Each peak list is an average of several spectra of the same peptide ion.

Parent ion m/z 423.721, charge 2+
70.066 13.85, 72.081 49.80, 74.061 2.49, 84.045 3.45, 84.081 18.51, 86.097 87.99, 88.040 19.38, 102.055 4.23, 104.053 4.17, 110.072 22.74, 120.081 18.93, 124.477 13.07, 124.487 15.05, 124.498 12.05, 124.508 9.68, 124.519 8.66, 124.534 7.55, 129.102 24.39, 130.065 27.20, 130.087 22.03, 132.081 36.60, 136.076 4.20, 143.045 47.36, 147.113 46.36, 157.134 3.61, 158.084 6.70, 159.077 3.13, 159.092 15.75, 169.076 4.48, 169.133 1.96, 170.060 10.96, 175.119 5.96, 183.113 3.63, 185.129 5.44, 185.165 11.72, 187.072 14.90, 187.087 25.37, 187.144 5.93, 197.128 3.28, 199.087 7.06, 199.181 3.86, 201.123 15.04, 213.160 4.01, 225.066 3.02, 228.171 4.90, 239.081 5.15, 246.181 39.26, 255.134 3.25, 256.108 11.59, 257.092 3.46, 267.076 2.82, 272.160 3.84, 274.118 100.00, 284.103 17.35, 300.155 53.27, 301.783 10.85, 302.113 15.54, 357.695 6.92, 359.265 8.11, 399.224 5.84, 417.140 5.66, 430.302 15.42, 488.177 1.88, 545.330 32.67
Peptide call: DWDALVK
Confidence: confident
Close rivals: none close
PTMs: none; Elemental formula: C39H59N9O12; Theoretical neutral mass: 845.4283 Da; Matched intensity: 62%; Protein: Putative membrane protein IgaA homolog (yrfF, P45800); Position in protein: 519-525; Organism: Escherichia coli; Order not fixed by the main ion series: D1-W2
Matched peaks:
70.066 13.85 ?, 72.081 49.80 imm(V), 74.061 2.49 ?, 84.045 3.45 ?, 84.081 18.51 imm(K-NH3), 86.097 87.99 imm(L/I), 88.040 19.38 a1, 102.055 4.23 ?, 104.053 4.17 ?, 110.072 22.74 ?, 120.081 18.93 ?, 124.477 13.07 ?, 124.487 15.05 ?, 124.498 12.05 ?, 124.508 9.68 ?, 124.519 8.66 ?, 124.534 7.55 ?, 129.102 24.39 y1-H2O, 130.065 27.20 ?, 130.087 22.03 y1-NH3, 132.081 36.60 ?, 136.076 4.20 ?, 143.045 47.36 ?, 147.113 46.36 y1, 157.134 3.61 internal AL-CO, 158.084 6.70 ?, 159.077 3.13 internal DA-CO, 159.092 15.75 imm(W), 169.076 4.48 ?, 169.133 1.96 ?, 170.060 10.96 ?, 175.119 5.96 ?, 183.113 3.63 ?, 185.129 5.44 internal AL, 185.165 11.72 internal LV-CO, 187.072 14.90 internal DA, 187.087 25.37 ?, 187.144 5.93 ?, 197.128 3.28 ?, 199.087 7.06 ?, 199.181 3.86 ?, 201.123 15.04 ?, 213.160 4.01 internal LV, 225.066 3.02 ?, 228.171 4.90 y2-H2O, 239.081 5.15 ?, 246.181 39.26 y2, 255.134 3.25 ?, 256.108 11.59 ?, 257.092 3.46 ?, 267.076 2.82 ?, 272.160 3.84 ?, 274.118 100.00 a2, 284.103 17.35 b2-H2O, 300.155 53.27 internal DAL, 301.783 10.85 ?, 302.113 15.54 b2, 357.695 6.92 y6-NH3^2+, 359.265 8.11 y3, 399.224 5.84 internal DALV, 417.140 5.66 b3, 430.302 15.42 y4, 488.177 1.88 b4, 545.330 32.67 y5

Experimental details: The sample was taken from Escherichia coli. Fragmentation by HCD.